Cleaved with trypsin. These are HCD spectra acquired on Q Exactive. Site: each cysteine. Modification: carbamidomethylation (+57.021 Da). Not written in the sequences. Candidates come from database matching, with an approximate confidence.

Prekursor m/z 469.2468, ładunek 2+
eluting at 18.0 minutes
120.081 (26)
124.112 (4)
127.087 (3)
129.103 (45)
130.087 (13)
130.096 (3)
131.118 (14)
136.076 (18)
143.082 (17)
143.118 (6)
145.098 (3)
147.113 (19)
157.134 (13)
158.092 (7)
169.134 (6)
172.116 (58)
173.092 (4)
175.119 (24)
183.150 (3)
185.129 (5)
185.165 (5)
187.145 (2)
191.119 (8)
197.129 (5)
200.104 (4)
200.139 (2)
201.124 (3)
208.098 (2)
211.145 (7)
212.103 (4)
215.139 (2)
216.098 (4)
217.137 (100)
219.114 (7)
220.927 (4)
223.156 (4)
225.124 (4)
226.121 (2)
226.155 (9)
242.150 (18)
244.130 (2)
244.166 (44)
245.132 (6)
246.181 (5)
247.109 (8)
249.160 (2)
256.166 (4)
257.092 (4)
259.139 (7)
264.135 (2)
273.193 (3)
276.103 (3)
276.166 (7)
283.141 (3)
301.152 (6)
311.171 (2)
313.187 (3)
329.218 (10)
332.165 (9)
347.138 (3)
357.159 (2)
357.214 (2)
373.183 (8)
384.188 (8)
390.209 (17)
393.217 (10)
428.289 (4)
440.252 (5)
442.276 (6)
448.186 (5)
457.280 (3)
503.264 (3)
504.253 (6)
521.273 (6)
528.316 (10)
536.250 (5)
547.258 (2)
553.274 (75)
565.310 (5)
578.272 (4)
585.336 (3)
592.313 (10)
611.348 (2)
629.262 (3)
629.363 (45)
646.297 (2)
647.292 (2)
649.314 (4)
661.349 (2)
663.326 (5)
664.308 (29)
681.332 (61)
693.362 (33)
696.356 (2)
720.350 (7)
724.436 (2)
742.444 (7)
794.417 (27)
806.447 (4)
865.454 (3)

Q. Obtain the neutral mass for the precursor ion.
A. 936.479 Da, which is the difference m/z − 1.00728 multiplied by 2.

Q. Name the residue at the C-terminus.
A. K = lysine.

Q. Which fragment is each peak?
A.
- y1-H2O, 129.103
- y1-NH3, 130.087
- y1, 147.113
- a2, 217.137
- b2, 245.132
- y2, 246.181
- y3-CH4SO, 329.218
- y3, 393.217
- y4-CH4SO, 457.280
- y4-H2O, 503.264
- y4-NH3, 504.253
- y4, 521.273
- y5-CH4SO, 528.316
- y5, 592.313
- y6-CH4SO, 629.363
- y6, 693.362
- y7-CH4SO, 742.444
- y7, 806.447

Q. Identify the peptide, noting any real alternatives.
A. {"MITAQM[+15.9949]VK": "near certain"}
Looks chimeric with: AALQYNTR, 2+, precursor 468.75. Ions: b2 143.082, y1 175.119, b3 256.166, y2 276.166, y3 390.209, y4 553.274, y5 681.332, y6 794.417, y7 865.454